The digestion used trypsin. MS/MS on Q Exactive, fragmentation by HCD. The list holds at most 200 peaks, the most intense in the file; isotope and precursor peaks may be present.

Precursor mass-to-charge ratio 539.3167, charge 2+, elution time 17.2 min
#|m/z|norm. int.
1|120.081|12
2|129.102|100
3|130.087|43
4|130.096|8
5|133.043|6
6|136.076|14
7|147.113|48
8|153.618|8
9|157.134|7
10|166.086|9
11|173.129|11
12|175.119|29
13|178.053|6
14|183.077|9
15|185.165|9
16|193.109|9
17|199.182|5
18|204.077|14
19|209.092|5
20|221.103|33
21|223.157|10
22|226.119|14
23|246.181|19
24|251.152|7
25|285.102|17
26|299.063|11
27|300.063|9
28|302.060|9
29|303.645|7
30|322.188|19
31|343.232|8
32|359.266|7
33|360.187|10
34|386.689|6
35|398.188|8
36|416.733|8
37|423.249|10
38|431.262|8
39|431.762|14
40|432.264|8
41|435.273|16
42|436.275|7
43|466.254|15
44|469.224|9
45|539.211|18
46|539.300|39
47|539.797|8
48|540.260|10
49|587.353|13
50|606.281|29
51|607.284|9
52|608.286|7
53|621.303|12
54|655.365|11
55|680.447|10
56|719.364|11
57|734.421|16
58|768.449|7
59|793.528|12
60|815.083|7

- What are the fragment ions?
  y1: 147.113
y2: 246.181
y3: 359.266
y6: 680.447
y7: 793.528
b2: 285.102
b3: 398.188
b4: 469.224
b5: 606.281
b5^2: 303.645
b6: 719.364
b6^2: 360.187
b7^2: 416.733
y1-H2O: 129.102
y1-NH3: 130.087
b2-CH4SO: 221.103
b6-CH4SO: 655.365
b7-CH4SO: 768.449
internal HLA: 322.188
internal LAHI: 435.273
internal LAHI 13C: 436.275
b5 13C: 607.284
b5 13C2: 608.286

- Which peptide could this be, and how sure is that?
  M[Oxidation]HLAHILVK
Estimated confidence: secure

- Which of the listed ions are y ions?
  y1, y2, y3, y6 and y7.

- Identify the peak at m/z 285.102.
  The ion observed at m/z 285.102 is b2. It represents the first 2 residues (MH), charge 1+.

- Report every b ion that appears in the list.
  b2, b3, b4, b5, b6 and b7.

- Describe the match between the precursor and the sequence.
  Using the theoretical m/z of 539.3155, one obtains an error of +2.2 ppm.